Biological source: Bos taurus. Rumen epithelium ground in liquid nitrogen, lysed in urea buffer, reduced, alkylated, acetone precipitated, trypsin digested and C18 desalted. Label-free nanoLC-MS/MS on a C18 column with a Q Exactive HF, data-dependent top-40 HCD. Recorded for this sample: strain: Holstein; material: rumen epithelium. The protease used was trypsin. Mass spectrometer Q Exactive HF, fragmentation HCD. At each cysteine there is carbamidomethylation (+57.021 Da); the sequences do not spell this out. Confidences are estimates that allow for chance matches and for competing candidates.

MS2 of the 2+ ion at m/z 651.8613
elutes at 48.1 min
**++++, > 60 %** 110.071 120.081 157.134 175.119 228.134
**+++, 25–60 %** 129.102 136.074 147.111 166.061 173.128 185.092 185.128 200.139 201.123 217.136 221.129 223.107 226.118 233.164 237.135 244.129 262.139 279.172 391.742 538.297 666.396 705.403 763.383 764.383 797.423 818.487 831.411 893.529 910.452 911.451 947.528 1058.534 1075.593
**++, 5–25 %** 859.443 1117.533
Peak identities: 120.081 = Imm-F, 175.119 = y1, 200.139 = a2, 228.134 = b2, 538.297 = y9++, 705.403 = y6, 818.487 = y7, 947.528 = y8, 1075.593 = y9
Likeliest peptide: NLQEINVFIGR (prob. 99%)
Modifications: none; Molecular formula: C58H95N17O17; Error: -0.9 ppm; Cleavages seen: 5 of 10; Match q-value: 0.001; Order taken from the database: N1-L2, N6-G10